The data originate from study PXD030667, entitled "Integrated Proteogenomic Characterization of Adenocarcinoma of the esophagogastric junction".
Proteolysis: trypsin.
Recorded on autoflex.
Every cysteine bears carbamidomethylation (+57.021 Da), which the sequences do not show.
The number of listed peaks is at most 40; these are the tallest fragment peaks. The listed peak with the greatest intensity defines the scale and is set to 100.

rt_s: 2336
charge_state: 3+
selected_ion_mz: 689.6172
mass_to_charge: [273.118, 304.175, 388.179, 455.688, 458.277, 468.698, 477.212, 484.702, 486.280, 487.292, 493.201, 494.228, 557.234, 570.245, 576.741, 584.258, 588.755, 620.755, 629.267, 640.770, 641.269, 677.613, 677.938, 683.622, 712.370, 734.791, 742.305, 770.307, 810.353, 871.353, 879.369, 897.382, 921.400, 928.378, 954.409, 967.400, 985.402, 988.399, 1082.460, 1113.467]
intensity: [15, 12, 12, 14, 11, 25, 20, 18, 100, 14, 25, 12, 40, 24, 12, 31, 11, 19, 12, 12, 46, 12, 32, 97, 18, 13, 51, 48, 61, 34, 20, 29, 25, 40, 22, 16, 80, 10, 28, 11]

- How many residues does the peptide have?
  18 amino acid residues.

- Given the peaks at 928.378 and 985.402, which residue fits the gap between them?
  Between the peaks lies a gap of 57.024, matching glycine (G), for which the residue mass is 57.021.

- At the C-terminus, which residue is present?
  R (arginine).

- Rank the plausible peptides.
  RFS(ph)IPESGQGGTEM(ox)DGFR
Estimated probability: 99%
Could also be: none

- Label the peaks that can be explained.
  494.23: y4
641.27: y5 +M(ox)
770.31: y6 +E
871.35: y7 +T
928.38: y8 +G
985.40: y9 +G
493.20: y9++
1113.47: y10 +Q
557.23: y10++
629.27: y12++ +SG
742.31: y14++ +PE
304.18: b2 +RF
584.26: b4 +S(ph)I
810.35: b6 +PE
897.38: b7 +S
954.41: b8 +G
1082.46: b9 +Q
570.25: b10++ +G
477.21: y4-NH3
455.69: y8-H2O++
921.40: y9-CH4SO
967.40: y9-H2O
576.74: y11-H2O++
620.76: y12-NH3++
486.28: b4-H3PO4
712.37: b6-H3PO4
879.37: b7-H2O
468.70: b8-H2O++
640.77: b12-NH3++
683.62: precursor-H2O+++
273.12: internal SGQ